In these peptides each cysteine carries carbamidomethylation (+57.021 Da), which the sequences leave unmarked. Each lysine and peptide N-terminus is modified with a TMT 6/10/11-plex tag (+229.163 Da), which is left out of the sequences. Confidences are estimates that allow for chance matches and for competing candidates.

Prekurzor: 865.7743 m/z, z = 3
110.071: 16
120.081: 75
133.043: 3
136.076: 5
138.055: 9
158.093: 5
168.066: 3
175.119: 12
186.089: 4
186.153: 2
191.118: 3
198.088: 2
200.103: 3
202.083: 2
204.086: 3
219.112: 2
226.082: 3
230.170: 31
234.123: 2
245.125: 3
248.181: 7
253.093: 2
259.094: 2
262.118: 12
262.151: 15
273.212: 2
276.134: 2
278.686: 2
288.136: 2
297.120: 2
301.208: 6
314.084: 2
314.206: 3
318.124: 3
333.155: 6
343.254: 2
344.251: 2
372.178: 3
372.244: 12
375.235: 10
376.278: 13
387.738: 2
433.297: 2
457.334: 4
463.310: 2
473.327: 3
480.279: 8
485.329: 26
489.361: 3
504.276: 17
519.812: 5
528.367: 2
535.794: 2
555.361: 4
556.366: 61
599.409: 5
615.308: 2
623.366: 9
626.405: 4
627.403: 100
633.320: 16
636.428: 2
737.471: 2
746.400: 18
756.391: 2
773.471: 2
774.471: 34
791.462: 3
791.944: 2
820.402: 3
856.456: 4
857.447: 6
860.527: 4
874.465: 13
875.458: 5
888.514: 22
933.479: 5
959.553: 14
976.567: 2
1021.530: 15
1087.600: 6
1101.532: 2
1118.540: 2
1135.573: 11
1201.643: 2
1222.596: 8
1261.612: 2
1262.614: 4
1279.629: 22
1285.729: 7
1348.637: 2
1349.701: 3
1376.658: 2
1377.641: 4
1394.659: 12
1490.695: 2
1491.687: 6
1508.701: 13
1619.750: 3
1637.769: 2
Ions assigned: [(175.119, "y1 +R"), (262.151, "y2 +S"), (375.235, "y3 +I"), (504.276, "y4 +E"), (633.320, "y5 +E"), (746.400, "y6 +L"), (874.465, "y7 +Q"), (1021.530, "y8 +F"), (1135.573, "y9 +N"), (1222.596, "y10 +S"), (1279.629, "y11 +G"), (1394.659, "y12 +N[+0.9840]"), (1508.701, "y13 +N"), (301.208, "b1 +A"), (372.244, "b2 +A"), (485.329, "b3 +L"), (556.366, "b4 +A"), (627.403, "b5 +A"), (774.471, "b6 +F"), (888.514, "b7 +N"), (959.553, "b8 +A"), (1087.600, "b9 +Q"), (1201.643, "b10 +N"), (158.093, "y1-NH3"), (245.125, "y2-NH3"), (615.308, "y5-H2O"), (856.456, "y7-H2O"), (1118.540, "y9-NH3"), (1261.612, "y11-H2O"), (1262.614, "y11-NH3"), (1376.658, "y12-H2O"), (1377.641, "y12-NH3"), (1490.695, "y13-H2O"), (273.212, "a1"), (344.251, "a2"), (457.334, "a3"), (528.367, "a4"), (599.409, "a5"), (186.089, "int NA"), (191.118, "int AF-CO"), (200.103, "int AQ"), (202.083, "int SN"), (219.112, "int AF"), (234.123, "int FN-CO"), (259.094, "int EE"), (262.118, "int FN"), (276.134, "int FQ"), (333.155, "int AFN"), (372.178, "int LEE"), (120.081, "F immonium"), (230.170, "cleaved tag")]
Sequence: AALAAFNAQNN[+0.9840]GSNFQLEEISR, confident, 99%
Modifications: deamidation on N11; Mass error: +3.2 ppm; Protein match: Alpha-2-HS-glycoprotein (AHSG, P02765); Residues: 166-187; Taxon: Homo sapiens

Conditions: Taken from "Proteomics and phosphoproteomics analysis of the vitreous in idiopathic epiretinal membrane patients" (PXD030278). Source species: Homo sapiens. Enzyme: trypsin. Note that the data were acquired on Orbitrap Exploris 480 with HCD fragmentation.